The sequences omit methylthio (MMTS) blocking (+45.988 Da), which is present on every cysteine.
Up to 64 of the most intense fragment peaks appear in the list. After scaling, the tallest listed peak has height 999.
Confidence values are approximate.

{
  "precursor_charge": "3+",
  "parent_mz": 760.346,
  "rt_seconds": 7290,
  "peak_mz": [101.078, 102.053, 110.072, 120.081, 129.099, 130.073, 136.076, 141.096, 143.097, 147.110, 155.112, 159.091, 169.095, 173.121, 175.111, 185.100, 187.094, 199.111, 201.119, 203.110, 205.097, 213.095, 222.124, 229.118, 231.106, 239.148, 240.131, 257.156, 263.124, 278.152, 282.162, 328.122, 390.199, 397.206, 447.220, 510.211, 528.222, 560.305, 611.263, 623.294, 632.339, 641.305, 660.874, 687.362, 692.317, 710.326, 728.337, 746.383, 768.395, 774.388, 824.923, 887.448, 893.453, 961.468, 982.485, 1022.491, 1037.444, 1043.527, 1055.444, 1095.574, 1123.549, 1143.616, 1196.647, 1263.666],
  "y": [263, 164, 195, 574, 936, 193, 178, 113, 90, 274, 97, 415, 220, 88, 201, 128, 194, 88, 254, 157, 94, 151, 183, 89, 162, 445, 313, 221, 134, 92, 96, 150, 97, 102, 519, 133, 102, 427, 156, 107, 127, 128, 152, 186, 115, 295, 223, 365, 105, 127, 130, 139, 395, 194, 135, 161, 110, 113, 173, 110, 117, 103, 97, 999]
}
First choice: EGFGHLSPDDTTEFWLGNEK (very high, 99%)
Modified residues: none
Elemental formula: C102H143N25O35
Share of listed intensity explained: 33%
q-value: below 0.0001
Neutral mass: 2278.016 Da
Stretches of unproven order: E1-H5, P8-D10, N18-K20
Peak assignments: F immonium 120.081 | y4 447.220 | y5 560.305 | W immonium 159.091 | y7 893.453 | y6 746.383 | b7-H2O 710.326 | b7 728.337 | H immonium 110.072 | b10 1055.444 | y8 1022.491 | b5-H2O 510.211 | b6 641.305 | y9 1123.549 | b6-H2O 623.294 | b5 528.222 | y3 390.199

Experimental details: This sample is of Gallus gallus origin. Sample details: strain: specific-pathogen-free White Leghorn; material: spleen; time: 4 days post-infection. The sample was digested using trypsin. Instrument of acquisition: Q Exactive.